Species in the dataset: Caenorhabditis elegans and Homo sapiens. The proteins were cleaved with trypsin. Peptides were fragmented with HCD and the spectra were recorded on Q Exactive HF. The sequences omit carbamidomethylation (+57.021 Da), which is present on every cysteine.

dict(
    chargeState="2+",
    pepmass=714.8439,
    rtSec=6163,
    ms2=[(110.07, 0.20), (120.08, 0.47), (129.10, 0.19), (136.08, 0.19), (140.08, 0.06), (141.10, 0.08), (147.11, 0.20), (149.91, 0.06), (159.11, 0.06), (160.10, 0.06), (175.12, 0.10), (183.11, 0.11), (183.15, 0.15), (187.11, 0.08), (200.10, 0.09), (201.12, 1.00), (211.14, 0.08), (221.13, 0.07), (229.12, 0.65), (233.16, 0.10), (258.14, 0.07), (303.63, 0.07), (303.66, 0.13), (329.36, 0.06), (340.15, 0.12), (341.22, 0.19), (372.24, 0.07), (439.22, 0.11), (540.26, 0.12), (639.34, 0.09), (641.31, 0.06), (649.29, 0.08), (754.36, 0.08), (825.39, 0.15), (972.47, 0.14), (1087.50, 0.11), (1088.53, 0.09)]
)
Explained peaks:
- y1+, 147.11
- y3+, 439.22
- y4+, 540.26
- y5+, 639.34
- y6+, 754.36
- y7+, 825.39
- y8+, 972.47
- y9+, 1087.50
- b2+, 229.12
- y1-H2O+, 129.10
- y2-H2O+, 258.14
- a2+, 201.12
- F immonium, 120.08
- Y immonium, 136.08
Shortlist: {"DLLDFADVTYEK": 0.99}
Formula: C65H97N13O23
Calculated mass: 1427.6820 Da
Mass error: -6.1 ppm
Intensity explained: 62%
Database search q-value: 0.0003
Protein match: Dermatan-sulfate epimerase (DSE, Q9UL01)
Protein positions: 858-869
Taxon: Homo sapiens
Neutral mass: 1427.673 Da
Residues the ladder does not order: D1-L2, Y10-E11